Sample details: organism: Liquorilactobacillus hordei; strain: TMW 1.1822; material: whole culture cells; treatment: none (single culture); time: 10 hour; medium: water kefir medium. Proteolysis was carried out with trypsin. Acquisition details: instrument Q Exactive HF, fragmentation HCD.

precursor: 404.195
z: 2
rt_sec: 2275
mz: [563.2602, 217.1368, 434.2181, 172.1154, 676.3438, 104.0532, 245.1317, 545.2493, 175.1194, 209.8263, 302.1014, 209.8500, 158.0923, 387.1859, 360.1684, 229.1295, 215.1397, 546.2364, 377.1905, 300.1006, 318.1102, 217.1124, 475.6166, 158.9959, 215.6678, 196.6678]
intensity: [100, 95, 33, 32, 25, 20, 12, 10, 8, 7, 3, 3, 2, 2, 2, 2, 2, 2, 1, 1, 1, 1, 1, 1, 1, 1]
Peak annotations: 104.0532 -> imm M | 158.0923 -> y1-NH3 | 175.1194 -> y1 | 217.1368 -> a2 | 229.1295 -> y2-NH3 | 245.1317 -> b2 | 300.1006 -> internal-EGM-H2O | 318.1102 -> internal-EGM | 360.1684 -> y3-NH3 | 434.2181 -> y4 | 545.2493 -> y5-H2O | 546.2364 -> y5-NH3 | 563.2602 -> y5 | 676.3438 -> y6
Proposed peptide: MLEGMAR [0.50]; MIEGMAR [0.50]
The I/L forms fit the peaks equally well.
Observed mass: 806.375 Da